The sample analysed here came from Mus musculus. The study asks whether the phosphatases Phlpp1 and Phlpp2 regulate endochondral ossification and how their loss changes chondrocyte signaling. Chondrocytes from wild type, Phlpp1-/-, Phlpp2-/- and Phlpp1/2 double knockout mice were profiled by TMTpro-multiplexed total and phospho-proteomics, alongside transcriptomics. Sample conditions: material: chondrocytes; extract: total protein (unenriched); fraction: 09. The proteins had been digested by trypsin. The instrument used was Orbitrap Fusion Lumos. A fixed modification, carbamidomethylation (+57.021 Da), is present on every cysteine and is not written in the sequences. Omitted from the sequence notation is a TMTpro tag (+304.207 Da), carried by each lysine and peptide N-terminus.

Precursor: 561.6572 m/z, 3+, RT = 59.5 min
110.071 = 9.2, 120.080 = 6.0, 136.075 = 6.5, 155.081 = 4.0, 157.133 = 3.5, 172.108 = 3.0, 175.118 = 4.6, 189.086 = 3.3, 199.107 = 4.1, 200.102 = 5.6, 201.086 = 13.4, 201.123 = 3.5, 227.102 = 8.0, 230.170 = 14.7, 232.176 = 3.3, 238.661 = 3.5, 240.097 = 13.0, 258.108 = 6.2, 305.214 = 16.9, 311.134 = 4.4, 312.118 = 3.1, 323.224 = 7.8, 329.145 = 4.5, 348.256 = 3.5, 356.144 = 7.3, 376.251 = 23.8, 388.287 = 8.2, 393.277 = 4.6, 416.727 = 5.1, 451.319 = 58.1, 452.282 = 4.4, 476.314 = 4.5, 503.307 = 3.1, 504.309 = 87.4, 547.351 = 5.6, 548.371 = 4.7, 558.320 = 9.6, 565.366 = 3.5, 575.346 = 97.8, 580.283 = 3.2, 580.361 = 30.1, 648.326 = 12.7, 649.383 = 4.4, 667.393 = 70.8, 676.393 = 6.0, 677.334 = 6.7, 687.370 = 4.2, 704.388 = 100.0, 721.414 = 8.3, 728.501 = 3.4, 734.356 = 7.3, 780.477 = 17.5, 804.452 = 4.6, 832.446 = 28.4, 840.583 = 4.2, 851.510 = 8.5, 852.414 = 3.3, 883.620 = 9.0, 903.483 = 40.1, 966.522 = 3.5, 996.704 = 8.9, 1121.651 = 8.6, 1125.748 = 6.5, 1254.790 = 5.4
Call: AQAEQALSEK
Confidence: 0.99
Alternatives: n/a
Mods: only the fixed ones | Precursor error: +0.1 ppm | Explained intensity: 76% | Backbone bonds with an ion: 9 of 9 | Taxon: Mus musculus | Neutral mass: 1681.950 Da | Order not shown by the fragments: none
Identified fragments:
110.071 = 9.2 n/a, 120.080 = 6.0 n/a, 136.075 = 6.5 n/a, 155.081 = 4.0 n/a, 157.133 = 3.5 n/a, 172.108 = 3.0 int QA-CO, 175.118 = 4.6 n/a, 189.086 = 3.3 n/a, 199.107 = 4.1 n/a, 200.102 = 5.6 int QA, 201.086 = 13.4 int AE, 201.123 = 3.5 int LS, 227.102 = 8.0 n/a, 230.170 = 14.7 n/a, 232.176 = 3.3 n/a, 238.661 = 3.5 n/a, 240.097 = 13.0 int EQ-H2O, 258.108 = 6.2 int EQ, 305.214 = 16.9 whole tag, 311.134 = 4.4 int QAE-H2O, 312.118 = 3.1 n/a, 323.224 = 7.8 n/a, 329.145 = 4.5 int QAE, 348.256 = 3.5 a1, 356.144 = 7.3 n/a, 376.251 = 23.8 b1, 388.287 = 8.2 n/a, 393.277 = 4.6 n/a, 416.727 = 5.1 n/a, 451.319 = 58.1 y1, 452.282 = 4.4 n/a, 476.314 = 4.5 a2, 503.307 = 3.1 n/a, 504.309 = 87.4 b2, 547.351 = 5.6 a3, 548.371 = 4.7 n/a, 558.320 = 9.6 b3-NH3, 565.366 = 3.5 n/a, 575.346 = 97.8 b3, 580.283 = 3.2 n/a, 580.361 = 30.1 y2, 648.326 = 12.7 n/a, 649.383 = 4.4 y3-H2O, 667.393 = 70.8 y3, 676.393 = 6.0 a4, 677.334 = 6.7 n/a, 687.370 = 4.2 n/a, 704.388 = 100.0 b4, 721.414 = 8.3 n/a, 728.501 = 3.4 n/a, 734.356 = 7.3 n/a, 780.477 = 17.5 y4, 804.452 = 4.6 a5, 832.446 = 28.4 b5, 840.583 = 4.2 n/a, 851.510 = 8.5 y5, 852.414 = 3.3 n/a, 883.620 = 9.0 n/a, 903.483 = 40.1 b6, 966.522 = 3.5 n/a, 996.704 = 8.9 n/a, 1121.651 = 8.6 n/a, 1125.748 = 6.5 n/a, 1254.790 = 5.4 n/a